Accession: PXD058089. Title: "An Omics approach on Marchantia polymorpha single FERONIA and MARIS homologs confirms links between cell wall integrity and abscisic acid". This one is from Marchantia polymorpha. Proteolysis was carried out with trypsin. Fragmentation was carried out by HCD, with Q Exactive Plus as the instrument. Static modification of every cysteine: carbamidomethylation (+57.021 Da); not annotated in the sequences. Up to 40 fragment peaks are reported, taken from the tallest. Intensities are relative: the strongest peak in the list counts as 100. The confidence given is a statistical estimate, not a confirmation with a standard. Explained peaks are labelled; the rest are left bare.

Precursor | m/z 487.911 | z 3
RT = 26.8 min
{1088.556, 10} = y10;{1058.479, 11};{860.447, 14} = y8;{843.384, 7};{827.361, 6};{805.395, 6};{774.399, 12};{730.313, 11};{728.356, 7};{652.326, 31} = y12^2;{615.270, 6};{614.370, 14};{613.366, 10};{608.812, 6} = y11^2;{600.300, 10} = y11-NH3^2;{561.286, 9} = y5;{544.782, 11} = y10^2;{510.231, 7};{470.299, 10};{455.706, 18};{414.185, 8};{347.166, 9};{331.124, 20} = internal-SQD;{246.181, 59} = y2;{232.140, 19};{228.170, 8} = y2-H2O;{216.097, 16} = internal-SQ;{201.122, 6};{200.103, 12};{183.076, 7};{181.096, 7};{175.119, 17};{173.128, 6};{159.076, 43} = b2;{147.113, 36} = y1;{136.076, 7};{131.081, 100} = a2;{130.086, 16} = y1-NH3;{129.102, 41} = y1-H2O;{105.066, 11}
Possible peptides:
#1 SASQDLGNKAEDVK | very strong, 99%
PTMs: none; Monoisotopic mass: 1460.7107 Da; Bonds covered: 7 of 13; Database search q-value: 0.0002; Observed mass: 1460.711 Da; Order not fixed by the main ion series: S1-A2, D5-L6, G7-K9, A10-D12
Another precursor seems to contribute: M(ox)PGYYDGR, charge 2, m/z 487.71; its peaks: y1 175.119, y2 232.140, y3 347.166, y4 510.231, y6 730.313, y7 827.361